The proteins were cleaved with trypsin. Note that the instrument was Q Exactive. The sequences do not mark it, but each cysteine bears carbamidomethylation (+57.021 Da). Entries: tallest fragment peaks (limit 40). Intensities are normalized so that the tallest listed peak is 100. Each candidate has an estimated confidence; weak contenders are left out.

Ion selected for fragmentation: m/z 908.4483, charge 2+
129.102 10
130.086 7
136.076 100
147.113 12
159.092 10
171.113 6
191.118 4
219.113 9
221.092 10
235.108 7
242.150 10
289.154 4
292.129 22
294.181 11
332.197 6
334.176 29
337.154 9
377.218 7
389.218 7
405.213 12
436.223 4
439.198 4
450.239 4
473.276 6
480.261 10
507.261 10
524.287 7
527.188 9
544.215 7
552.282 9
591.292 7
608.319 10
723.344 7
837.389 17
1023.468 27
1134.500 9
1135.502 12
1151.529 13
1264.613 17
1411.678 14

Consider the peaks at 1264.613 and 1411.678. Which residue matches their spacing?
Peak-to-peak difference 147.065; matches phenylalanine (F), residue mass 147.068.

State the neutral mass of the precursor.
1814.882 Da, i.e. (m/z − 1.00728) × 2.

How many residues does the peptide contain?
14 amino acid residues.

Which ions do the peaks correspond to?
147.11: y1
294.18: y2
480.26: y3
608.32: y4
723.34: y5
837.39: y6
1023.47: y7
1151.53: y8
1264.61: y9
1411.68: y10
171.11: b2
334.18: b3
405.21: b4
552.28: b5
129.10: y1-H2O
130.09: y1-NH3
591.29: y4-NH3
1134.50: y8-NH3
377.22: a4
524.29: a5
191.12: internal AF-CO
219.11: internal AF
221.09: internal GY
235.11: internal YA
242.15: internal LQ
292.13: internal GYA
332.20: internal AFL
389.22: internal FLQ
439.20: internal GYAF
544.22: internal QWND
136.08: imm. Y
159.09: imm. W
1135.50: y8-NH3 M+1

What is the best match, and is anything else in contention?
* LGYAFLQWNDQWFK | secure

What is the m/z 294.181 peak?
The peak at m/z 294.181 is the ion y2, which here means the last 2 residues (FK), charge 1+.

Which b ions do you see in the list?
b2, b3, b4 and b5.

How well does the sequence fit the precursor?
The theoretical value, m/z 908.4463, yields a relative error of +2.2 ppm.

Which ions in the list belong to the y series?
y1, y2, y3, y4, y5, y6, y7, y8, y9 and y10.